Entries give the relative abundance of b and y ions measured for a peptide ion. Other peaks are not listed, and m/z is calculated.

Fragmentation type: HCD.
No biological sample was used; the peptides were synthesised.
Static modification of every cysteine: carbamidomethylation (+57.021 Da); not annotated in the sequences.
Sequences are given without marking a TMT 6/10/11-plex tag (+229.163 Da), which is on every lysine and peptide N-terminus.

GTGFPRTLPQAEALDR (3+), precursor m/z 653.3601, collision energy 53
• (175.119 1.000) "y1"
• (287.192 0.120) "b1"
• (290.146 0.090) "y2"
• (388.239 0.160) "b2"
• (403.230 0.040) "y3"
• (423.245 0.070) "b6++"
• (445.261 0.560) "b3"
• (473.769 0.070) "b7++"
• (474.267 0.180) "y4"
• (530.311 0.110) "b8++"
• (578.837 0.010) "b9++"
• (592.329 0.410) "b4"
• (603.310 0.030) "y5"
• (642.867 0.080) "b10++"
• (674.347 0.060) "y6"
• (678.385 0.010) "b11++"
• (689.382 0.020) "b5"
• (802.405 0.030) "y7"
• (899.458 0.100) "y8"
• (1012.542 0.020) "y9"
• (1113.590 0.020) "y10"

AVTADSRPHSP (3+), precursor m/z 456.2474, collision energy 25
• (116.071 0.440) "y1"
• (203.103 0.340) "y2"
• (301.207 0.010) "b1"
• (340.677 0.710) "y6++"
• (398.191 0.020) "y7++"
• (400.276 0.080) "b2"
• (437.214 0.020) "y4"
• (465.764 0.110) "b7++"
• (501.323 0.040) "b3"
• (514.290 0.040) "b8++"
• (572.361 0.040) "b4"
• (582.820 0.980) "b9++"
• (626.336 1.000) "b10++"
• (680.347 0.030) "y6"
• (687.387 0.860) "b5"
• (795.374 0.030) "y7"

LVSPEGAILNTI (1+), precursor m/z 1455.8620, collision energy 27
• (343.254 0.150) "b1"
• (442.323 0.390) "b2"
• (460.277 0.010) "y4"
• (529.355 0.530) "b3"
• (573.361 0.020) "y5"
• (626.407 0.010) "b4"
• (701.419 0.010) "y7"
• (755.450 0.430) "b5"
• (812.472 0.140) "b6"
• (883.509 0.660) "b7"
• (927.515 0.440) "y9"
• (996.593 1.000) "b8"
• (1014.547 0.230) "y10"
• (1109.677 0.740) "b9"
• (1113.615 0.060) "y11"
• (1223.720 0.500) "b10"
• (1324.767 0.320) "b11"

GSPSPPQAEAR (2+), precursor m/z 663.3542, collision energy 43
• (175.119 0.520) "y1"
• (246.156 0.820) "y2"
• (287.192 0.370) "b1"
• (336.177 0.020) "y6++"
• (374.224 0.590) "b2"
• (375.199 0.030) "y3"
• (384.704 0.080) "y7++"
• (446.236 0.070) "y4"
• (471.276 0.020) "b3"
• (558.308 1.000) "b4"
• (574.294 0.030) "y5"
• (671.347 0.110) "y6"
• (768.400 0.350) "y7"
• (855.432 0.080) "y8"
• (880.473 0.110) "b7"
• (951.510 0.070) "b8"
• (952.485 0.410) "y9"
• (1039.517 0.080) "y10"
• (1080.552 0.080) "b9"

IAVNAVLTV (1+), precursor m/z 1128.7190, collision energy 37
• (219.134 0.020) "y2"
• (343.254 0.610) "b1"
• (414.291 1.000) "b2"
• (513.360 0.520) "b3"
• (627.403 0.970) "b4"
• (698.440 0.940) "b5"
• (797.508 0.410) "b6"
• (910.592 0.110) "b7"
• (1011.640 0.020) "b8"

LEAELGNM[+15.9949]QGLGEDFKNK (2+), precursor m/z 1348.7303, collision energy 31
• (343.254 0.170) "b1"
• (376.276 0.210) "y1"
• (472.297 0.330) "b2"
• (490.319 0.190) "y2"
• (543.334 0.220) "b3"
• (672.377 0.650) "b4"
• (733.424 0.020) "y9++"
• (785.461 0.500) "b5"
• (842.482 0.200) "b6"
• (847.577 0.140) "y3"
• (927.993 0.030) "y12++"
• (956.525 0.360) "b7"
• (994.645 1.000) "y4"
• (1013.046 0.140) "y14++"
• (1077.567 0.070) "y15++"
• (1103.560 0.110) "b8"
• (1104.075 0.060) "b16++"
• (1109.672 0.260) "y5"
• (1113.085 0.110) "y16++"
• (1161.096 0.100) "b17++"
• (1177.607 0.130) "y17++"
• (1231.619 0.180) "b9"
• (1288.641 0.060) "b10"
• (1295.736 0.440) "y7"
• (1401.724 0.130) "b11"
• (1408.820 0.060) "y8"
• (1465.842 0.210) "y9"
• (1587.789 0.040) "b13"
• (1593.900 0.080) "y10"
• (1702.816 0.140) "b14"
• (1740.935 0.030) "y11"
• (1912.000 0.040) "y13"

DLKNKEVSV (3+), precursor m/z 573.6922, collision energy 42
• (118.086 0.039) "y1"
• (205.118 0.211) "y2"
• (345.197 1.000) "b1"
• (408.273 0.132) "b3++"
• (458.281 0.184) "b2"
• (465.295 0.158) "b4++"
• (631.398 0.474) "y7++"
• (687.940 0.382) "y8++"
• (708.445 0.118) "b6++"
• (757.979 0.026) "b7++"
• (790.487 0.105) "y5"
• (815.539 0.039) "b3"
• (904.530 0.118) "y6"
• (929.582 0.013) "b4"

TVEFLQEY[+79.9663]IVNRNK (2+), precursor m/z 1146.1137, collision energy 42
• (331.218 0.920) "b1"
• (376.276 0.220) "y1"
• (430.286 0.390) "b2"
• (490.319 0.140) "y2"
• (559.329 1.000) "b3"
• (646.420 0.120) "y3"
• (706.397 0.540) "b4"
• (760.463 0.140) "y4"
• (819.481 0.180) "b5"
• (859.531 0.100) "y5"
• (947.540 0.090) "b6"
• (1076.583 0.090) "b7"

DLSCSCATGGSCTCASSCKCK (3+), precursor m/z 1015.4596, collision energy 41
• (345.197 1.000) "b1"
• (376.276 0.380) "y1"
• (458.281 0.350) "b2"
• (527.301 0.150) "y4++"
• (536.306 0.330) "y2"
• (545.313 0.430) "b3"
• (570.817 0.080) "y5++"
• (614.333 0.120) "y6++"
• (705.344 0.460) "b4"
• (729.867 0.110) "y8++"
• (792.376 0.410) "b5"
• (860.406 0.090) "y10++"
• (893.564 0.200) "y3"
• (932.433 0.140) "y12++"
• (952.407 0.650) "b6"
• (960.944 0.110) "y13++"
• (1023.444 0.310) "b7"
• (1053.595 0.160) "y4"
• (1124.491 0.290) "b8"
• (1140.627 0.310) "y5"
• (1181.513 0.170) "b9"
• (1227.659 0.340) "y6"
• (1238.534 0.140) "b10"
• (1298.696 0.170) "y7"
• (1458.727 0.190) "y8"
• (1559.774 0.100) "y9"